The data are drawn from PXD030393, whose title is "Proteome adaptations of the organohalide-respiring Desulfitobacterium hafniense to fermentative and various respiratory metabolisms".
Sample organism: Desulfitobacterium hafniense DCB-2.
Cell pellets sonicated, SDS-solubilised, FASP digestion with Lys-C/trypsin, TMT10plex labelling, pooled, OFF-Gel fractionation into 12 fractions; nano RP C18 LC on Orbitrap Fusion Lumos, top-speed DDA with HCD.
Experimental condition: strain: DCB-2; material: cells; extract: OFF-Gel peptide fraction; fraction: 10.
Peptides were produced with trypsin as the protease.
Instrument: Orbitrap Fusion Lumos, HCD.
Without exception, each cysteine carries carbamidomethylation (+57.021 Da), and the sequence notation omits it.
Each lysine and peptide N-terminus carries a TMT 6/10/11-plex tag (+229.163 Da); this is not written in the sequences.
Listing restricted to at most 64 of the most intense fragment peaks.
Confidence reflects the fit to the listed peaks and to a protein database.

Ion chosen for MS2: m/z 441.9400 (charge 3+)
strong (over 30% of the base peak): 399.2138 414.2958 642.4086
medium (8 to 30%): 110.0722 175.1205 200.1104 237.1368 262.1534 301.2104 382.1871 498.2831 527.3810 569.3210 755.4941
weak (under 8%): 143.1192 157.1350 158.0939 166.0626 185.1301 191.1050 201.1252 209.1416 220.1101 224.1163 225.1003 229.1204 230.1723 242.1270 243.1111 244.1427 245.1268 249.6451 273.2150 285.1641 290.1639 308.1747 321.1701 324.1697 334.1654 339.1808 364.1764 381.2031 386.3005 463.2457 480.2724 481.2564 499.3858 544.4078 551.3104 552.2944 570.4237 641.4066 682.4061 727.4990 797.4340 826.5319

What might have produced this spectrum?
ALLDLAVHSR
Confidence in the match: 0.99

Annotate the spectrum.
175.1205 y1+; 262.1534 y2+; 399.2138 y3+; 200.1104 y3++; 498.2831 y4+; 249.6451 y4++; 569.3210 y5+; 285.1641 y5++; 682.4061 y6+; 797.4340 y7+; 301.2104 b1+; 414.2958 b2+; 527.3810 b3+; 642.4086 b4+; 755.4941 b5+; 826.5319 b6+; 158.0939 y1-NH3+; 244.1427 y2-H2O+; 245.1268 y2-NH3+; 381.2031 y3-H2O+; 382.1871 y3-NH3+; 191.1050 y3-H2O++; 480.2724 y4-H2O+; 481.2564 y4-NH3+; 551.3104 y5-H2O+; 552.2944 y5-NH3+; 273.2150 a1+; 386.3005 a2+; 499.3858 a3+; 727.4990 a5+; 157.1350 int LA-CO; 185.1301 int LA; 201.1252 int LD-CO; 209.1416 int VH-CO; 225.1003 int HS; 229.1204 int LD; 237.1368 int VH; 308.1747 int AVH; 324.1697 int VHS; 110.0722 imm. H; 230.1723 cleaved tag

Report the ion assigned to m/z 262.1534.
mz=262.1534; ion=y2+; description=the last 2 residues (SR), charge 1+

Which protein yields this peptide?
Transcriptional regulator, BadM/Rrf2 family (Dhaf_1145, B8G0Y9), residues 13 to 22.